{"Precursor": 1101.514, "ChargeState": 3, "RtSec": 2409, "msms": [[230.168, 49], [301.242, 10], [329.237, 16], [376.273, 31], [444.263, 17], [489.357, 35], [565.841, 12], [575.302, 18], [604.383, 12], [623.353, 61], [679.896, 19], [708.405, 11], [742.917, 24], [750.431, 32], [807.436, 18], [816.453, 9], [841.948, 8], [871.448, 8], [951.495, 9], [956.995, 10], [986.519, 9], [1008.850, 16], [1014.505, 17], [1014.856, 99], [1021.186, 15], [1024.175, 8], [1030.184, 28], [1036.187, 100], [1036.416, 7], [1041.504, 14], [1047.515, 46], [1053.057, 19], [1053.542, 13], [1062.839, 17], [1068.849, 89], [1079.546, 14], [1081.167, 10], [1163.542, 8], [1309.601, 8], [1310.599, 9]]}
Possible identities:
1. [+229.1629]-VN[+0.9840]ELSK[+229.1629]DIGS[+79.9663]ES[+79.9663]TEDQAM[+15.9949]EDIK[+229.1629], 0.80
Observed mass: 3301.520 Da
Labelled peaks:
376.27 → y1
489.36 → y2
604.38 → y3
951.50 → y6
1079.55 → y7
329.24 → b1
444.26 → b2
565.84 → b6^2
623.35 → b7^2
679.90 → b8^2
708.41 → b9^2
742.92 → b10-H3PO4^2
807.44 → b11-H3PO4^2
301.24 → a1
1068.85 → prec-H3PO4^3
230.17 → tag ion

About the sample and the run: Derived from Clostridium acetobutylicum. Conditions of this sample: medium: P2 fermentation medium. The digesting enzyme was trypsin. Which instrument and fragmentation? Q Exactive and HCD.